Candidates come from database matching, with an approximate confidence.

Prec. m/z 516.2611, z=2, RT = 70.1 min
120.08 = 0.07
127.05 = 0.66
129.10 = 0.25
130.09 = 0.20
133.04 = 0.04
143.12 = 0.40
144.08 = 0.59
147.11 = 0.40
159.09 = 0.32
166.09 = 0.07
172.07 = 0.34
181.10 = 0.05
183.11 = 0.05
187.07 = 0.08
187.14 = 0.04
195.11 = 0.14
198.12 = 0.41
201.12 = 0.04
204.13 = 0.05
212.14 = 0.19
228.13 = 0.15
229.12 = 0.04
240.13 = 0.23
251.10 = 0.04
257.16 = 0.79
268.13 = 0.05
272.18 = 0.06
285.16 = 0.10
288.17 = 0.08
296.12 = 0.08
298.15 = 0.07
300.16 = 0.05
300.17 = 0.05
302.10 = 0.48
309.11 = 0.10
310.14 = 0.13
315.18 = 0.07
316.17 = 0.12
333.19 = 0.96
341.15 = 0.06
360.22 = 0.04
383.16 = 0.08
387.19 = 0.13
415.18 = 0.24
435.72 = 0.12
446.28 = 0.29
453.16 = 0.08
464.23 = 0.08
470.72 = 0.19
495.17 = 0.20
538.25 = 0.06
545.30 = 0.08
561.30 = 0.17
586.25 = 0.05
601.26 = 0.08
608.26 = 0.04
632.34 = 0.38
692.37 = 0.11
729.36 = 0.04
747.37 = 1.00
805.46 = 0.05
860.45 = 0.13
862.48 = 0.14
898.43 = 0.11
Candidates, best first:
#1 [+57.0215]-NLDADIWK, probability 0.85
Modified residues: carbamidomethylation on the N-terminus
Calculated mass: 1030.5084 Da
Precursor mass error: -0.7 ppm
Matched intensity: 61%
Bond coverage: 7 of 7
Order not fixed by the main ion series: none
Ion assignments: 129.10 y1-H2O | 130.09 y1-NH3 | 144.08 a1 | 147.11 y1 | 159.09 immonium W | 172.07 b1 | 187.07 DA internal | 201.12 LD-CO internal | 229.12 LD internal | 257.16 a2 | 268.13 b2-NH3 | 272.18 IW-CO internal | 285.16 b2 | 300.16 LDA internal | 300.17 IW internal | 302.10 DAD internal | 315.18 y2-H2O | 316.17 y2-NH3 | 333.19 y2 | 383.16 b3-NH3 | 415.18 LDAD internal | 446.28 y3 | 561.30 y4 | 586.25 b5 | 632.34 y5 | 729.36 y6-H2O | 747.37 y6 | 860.45 y7

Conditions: Cleavage enzyme: trypsin. Fragment spectra were generated by HCD and measured on Orbitrap Exploris 480.